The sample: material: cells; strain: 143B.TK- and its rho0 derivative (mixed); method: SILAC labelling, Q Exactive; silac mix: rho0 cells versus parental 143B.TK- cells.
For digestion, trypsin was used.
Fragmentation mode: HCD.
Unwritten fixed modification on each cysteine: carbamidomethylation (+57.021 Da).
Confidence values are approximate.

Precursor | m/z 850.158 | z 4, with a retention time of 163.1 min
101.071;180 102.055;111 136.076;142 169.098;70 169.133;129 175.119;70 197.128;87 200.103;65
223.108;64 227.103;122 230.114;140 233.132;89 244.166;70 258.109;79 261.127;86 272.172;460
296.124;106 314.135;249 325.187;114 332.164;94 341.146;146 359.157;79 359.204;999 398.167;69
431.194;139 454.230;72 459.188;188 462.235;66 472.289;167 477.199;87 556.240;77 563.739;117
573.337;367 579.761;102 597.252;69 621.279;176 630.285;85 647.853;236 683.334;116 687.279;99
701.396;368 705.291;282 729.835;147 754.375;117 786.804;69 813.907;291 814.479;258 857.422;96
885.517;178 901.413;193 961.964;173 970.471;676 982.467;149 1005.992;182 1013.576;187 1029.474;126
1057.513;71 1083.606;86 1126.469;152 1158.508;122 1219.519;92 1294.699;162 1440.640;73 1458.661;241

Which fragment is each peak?
Imm-Q 101.071, a1 102.055, Imm-Y 136.076, AP internal 169.098, PV-CO internal 169.133, y1 175.119, PV internal 197.128, QA internal 200.103, b2 227.103, TQ internal 230.114, QE internal 258.109, y2 272.172, b3-H2O 296.124, b3 314.135, PVQ internal 325.187, QET-H2O internal 341.146, QET internal 359.157, y3 359.204, PGEN internal 398.167, PVQE internal 454.230, b4-H2O 459.188, y4 472.289, b4 477.199, b5-H2O 556.240, y5 573.337, PESPGE internal 597.252, PVQETQ internal 683.334, b6-H2O 687.279, y6 701.396, b6 705.291, y15(2+) 813.907, y7 814.479, y16(2+) 857.422, y8 885.517, b8 901.413, y18-NH3(2+) 961.964, y18(2+) 970.471, y19(2+) 1005.992, y9 1013.576, b9 1029.474, b10 1158.508, b13-H2O 1440.640, b13 1458.661

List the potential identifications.
EPSYPMPVQETQAPESPGENSEQALQTLSPR - 90%